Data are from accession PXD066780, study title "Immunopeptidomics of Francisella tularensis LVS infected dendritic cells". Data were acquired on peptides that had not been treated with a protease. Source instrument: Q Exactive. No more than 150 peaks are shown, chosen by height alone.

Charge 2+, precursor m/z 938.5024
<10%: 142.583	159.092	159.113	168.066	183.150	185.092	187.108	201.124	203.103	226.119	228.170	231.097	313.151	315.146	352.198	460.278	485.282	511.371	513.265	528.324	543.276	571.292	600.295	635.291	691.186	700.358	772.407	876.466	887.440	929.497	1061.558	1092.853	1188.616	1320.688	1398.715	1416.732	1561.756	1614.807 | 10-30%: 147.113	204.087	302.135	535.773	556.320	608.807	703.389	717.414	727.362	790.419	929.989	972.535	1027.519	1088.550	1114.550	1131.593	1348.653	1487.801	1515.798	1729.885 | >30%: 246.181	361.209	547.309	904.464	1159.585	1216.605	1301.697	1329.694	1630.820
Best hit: RSLQAFSNPSAGISVDVK
Match probability: 99%
Modified residues: none | Mass error: +2.8 ppm | Share of listed intensity explained: 85% | Bonds covered: 13 of 17 | Observed mass: 1874.990 Da
Peak identities: b16 at 1630.820; b8 at 904.464; y2 at 246.181; b12 at 1216.605; y5 at 547.309; b11 at 1159.585; y3 at 361.209; a13 at 1301.697; b13 at 1329.694; a15 at 1487.801; prec-NH3(2+) at 929.989; y1 at 147.113; int SVD at 302.135; b6 at 703.389; b10 at 1088.550; a11 at 1131.593; b5 at 556.320; b12(2+) at 608.807; y7 at 717.414; y10 at 972.535; b10-H2O(2+) at 535.773; b7 at 790.419; b15 at 1515.798; b17 at 1729.885; b14 at 1416.732; prec-H2O(2+) at 929.497; b4 at 485.282; b8-NH3 at 887.440; b11-H2O(2+) at 571.292; a8 at 876.466; b14-H2O at 1398.715; y4 at 460.278; b7-H2O at 772.407; int SV at 187.108; y13 at 1320.688; a12 at 1188.616; int PSAGIS at 513.265; b14-NH3(2+) at 700.358; a5 at 528.324; b12-NH3(2+) at 600.295; int SV-CO at 159.113; int PSAG at 313.151; int SL at 201.124; y2-H2O at 228.170; int PS at 185.092